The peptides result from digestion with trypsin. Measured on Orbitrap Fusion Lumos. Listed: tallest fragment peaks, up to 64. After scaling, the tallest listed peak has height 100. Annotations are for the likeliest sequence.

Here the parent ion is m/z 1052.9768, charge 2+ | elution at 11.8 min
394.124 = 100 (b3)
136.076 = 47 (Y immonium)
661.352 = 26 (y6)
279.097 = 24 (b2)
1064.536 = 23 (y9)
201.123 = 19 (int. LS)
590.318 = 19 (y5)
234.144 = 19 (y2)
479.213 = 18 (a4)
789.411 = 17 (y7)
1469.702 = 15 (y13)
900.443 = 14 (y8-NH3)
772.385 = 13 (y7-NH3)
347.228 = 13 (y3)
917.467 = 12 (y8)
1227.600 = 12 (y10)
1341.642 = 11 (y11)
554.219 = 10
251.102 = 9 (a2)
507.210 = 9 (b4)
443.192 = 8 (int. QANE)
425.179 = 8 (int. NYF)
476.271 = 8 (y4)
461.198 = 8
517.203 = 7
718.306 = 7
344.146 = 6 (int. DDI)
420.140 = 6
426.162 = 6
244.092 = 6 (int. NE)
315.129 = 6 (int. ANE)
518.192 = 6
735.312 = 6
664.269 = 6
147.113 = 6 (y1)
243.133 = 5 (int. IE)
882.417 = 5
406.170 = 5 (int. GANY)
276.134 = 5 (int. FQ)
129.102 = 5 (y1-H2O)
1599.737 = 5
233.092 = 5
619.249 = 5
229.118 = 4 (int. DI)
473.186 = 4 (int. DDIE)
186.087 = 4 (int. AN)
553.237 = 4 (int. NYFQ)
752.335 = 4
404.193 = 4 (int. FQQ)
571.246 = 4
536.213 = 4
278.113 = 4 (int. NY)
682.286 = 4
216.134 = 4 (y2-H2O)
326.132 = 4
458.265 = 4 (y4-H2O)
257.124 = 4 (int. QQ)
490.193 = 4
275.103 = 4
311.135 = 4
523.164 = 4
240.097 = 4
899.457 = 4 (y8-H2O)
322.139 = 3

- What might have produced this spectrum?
  YDDIEGANYFQQANELSK (confident, 99%)

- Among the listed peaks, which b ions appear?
  b2, b3 and b4.